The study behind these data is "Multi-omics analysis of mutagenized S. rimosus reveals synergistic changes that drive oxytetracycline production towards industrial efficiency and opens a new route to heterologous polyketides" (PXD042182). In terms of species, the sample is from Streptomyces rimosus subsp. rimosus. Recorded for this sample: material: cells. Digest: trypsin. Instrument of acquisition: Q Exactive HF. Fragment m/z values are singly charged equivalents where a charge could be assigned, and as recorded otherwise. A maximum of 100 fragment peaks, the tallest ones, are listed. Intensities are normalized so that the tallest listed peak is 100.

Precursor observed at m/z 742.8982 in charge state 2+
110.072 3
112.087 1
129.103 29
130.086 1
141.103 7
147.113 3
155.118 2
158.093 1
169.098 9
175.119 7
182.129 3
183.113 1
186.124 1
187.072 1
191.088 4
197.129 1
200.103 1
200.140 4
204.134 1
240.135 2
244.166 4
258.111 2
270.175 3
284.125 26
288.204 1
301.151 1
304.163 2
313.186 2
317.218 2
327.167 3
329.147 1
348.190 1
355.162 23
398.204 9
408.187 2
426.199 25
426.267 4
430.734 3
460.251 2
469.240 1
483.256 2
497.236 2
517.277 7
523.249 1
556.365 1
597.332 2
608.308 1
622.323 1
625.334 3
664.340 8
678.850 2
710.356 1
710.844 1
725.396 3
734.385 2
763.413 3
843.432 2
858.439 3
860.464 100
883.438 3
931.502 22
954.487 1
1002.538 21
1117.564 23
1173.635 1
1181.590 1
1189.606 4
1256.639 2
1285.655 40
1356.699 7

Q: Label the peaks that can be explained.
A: y8 at 860.464 | y13 at 1285.655 | internal-PAD at 284.125 | internal-PADAA at 426.199 | internal-APAD at 355.162 | y11 at 1117.564 | y9 at 931.502 | y10 at 1002.538 | internal-AP at 169.098 | y6 at 664.340 | y1 at 175.119 | internal-AP-CO at 141.103 | y14 at 1356.699 | y5 at 517.277 | b2 at 200.140 | y7 at 763.413 | b7 at 625.334 | y8^2 at 430.734 | b2-H2O at 182.129 | b5 at 483.256 | parent-NH3^2 at 734.385 | internal-ADA at 258.111 | internal-APA at 240.135 | y4 at 460.251 | b7-H2O^2 at 304.163 | y8-NH3 at 843.432 | y14^2 at 678.850 | a7 at 597.332 | internal-PADAAP at 523.249 | b2-NH3 at 183.113 | internal-ADAA at 329.147 | internal-PV at 197.129 | y1-NH3 at 158.093 | internal-AD at 187.072 | b7-NH3 at 608.308 | imm(R-NH3) at 112.087

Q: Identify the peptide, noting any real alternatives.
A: KAPADAAPVFGPSTR - secure

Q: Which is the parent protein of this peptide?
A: fumarylacetoacetase (SRIMR7_22005, A0ABY3Z4S6), residues 176 to 190.